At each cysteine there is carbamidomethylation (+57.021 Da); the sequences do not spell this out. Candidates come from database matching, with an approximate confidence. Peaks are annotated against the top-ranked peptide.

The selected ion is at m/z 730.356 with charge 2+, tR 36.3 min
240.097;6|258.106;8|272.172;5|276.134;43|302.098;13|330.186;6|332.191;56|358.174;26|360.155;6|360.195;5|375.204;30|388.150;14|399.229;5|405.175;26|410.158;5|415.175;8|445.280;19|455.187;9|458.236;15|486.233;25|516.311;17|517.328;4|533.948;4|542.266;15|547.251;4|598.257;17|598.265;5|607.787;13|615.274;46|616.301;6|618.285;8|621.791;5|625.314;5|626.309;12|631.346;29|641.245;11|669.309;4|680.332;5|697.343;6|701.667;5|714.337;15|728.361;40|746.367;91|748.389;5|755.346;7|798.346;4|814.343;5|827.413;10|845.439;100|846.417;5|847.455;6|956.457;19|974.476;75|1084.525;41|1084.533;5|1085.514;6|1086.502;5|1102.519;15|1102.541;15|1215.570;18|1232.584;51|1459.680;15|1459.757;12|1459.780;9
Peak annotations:
332.191  y3+
445.280  y4+
516.311  y5+
631.346  y6+
746.367  y7+
845.439  y8+
974.476  y9+
1102.541  y10+
625.314  y11++
358.174  b3+
486.233  b4+
615.274  b5+
714.337  b6+
728.361  y7-H2O+
827.413  y8-H2O+
956.457  y9-H2O+
1084.525  y10-H2O+
1085.514  y10-NH3+
1232.584  y11-NH3+
616.301  y11-H2O++
598.257  b5-NH3+
330.186  a3+
458.236  a4+
240.097  int QE-H2O
258.106  int QE
276.134  int FQ
302.098  int DDA
375.204  int VFQ
405.175  int FQE
Possible identities: {"(pyro)-EVFQEVDDALGQK": "75%"}

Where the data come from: Sample origin: Caulobacter vibrioides NA1000. The protease here was trypsin. Spectra were acquired on timsTOF Pro.